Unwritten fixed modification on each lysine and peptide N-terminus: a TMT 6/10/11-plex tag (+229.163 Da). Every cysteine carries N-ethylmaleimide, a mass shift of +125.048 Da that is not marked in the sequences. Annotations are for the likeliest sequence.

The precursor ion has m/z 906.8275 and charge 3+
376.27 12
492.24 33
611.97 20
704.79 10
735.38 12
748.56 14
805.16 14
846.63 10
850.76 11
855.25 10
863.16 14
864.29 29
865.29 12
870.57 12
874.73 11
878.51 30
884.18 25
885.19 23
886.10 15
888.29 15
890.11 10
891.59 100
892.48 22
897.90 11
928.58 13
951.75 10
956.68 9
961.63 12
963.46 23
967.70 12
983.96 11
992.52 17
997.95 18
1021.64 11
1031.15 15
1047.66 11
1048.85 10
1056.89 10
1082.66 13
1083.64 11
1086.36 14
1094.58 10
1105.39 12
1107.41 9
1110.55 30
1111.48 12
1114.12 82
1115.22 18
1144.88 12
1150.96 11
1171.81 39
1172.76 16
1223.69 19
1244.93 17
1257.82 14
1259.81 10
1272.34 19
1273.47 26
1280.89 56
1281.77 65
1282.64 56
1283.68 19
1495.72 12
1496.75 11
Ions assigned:
376.27 → y1 +K
846.63 → y3 +LK
961.63 → y4 +S(fo)
1495.72 → y9
748.56 → y9^2+
805.16 → y10^2+ +L
878.51 → y11^2+ +F
992.52 → y13^2+ +EV
1114.12 → y16^2+ +GGE
1171.81 → y17^2+ +D
492.24 → b2 +FD
735.38 → b5 +GGE
864.29 → b6 +E
963.46 → b7 +V
1110.55 → b8 +F
1223.69 → b9 +L
870.57 → b14-H2O^2+
865.29 → b6 13C
1111.48 → b8 13C
Top hit: FDGGEEVFLSGEFNS(fo)LKK
ID confidence: 85%
Bonds covered: 10 of 17
Protein: 2,4-dienoyl-CoA reductase [(3E)-enoyl-CoA-producing], mitochondrial (Decr1, Q9CQ62)
Location: 299-316
Taxon: Mus musculus

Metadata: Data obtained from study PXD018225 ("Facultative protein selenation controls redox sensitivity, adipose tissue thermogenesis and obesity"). Sample: Mus musculus. enzyme=trypsin. Precursors were fragmented using CID; instrument: LTQ Orbitrap Velos. Fragment masses are of low resolution, good to about 0.5 m/z.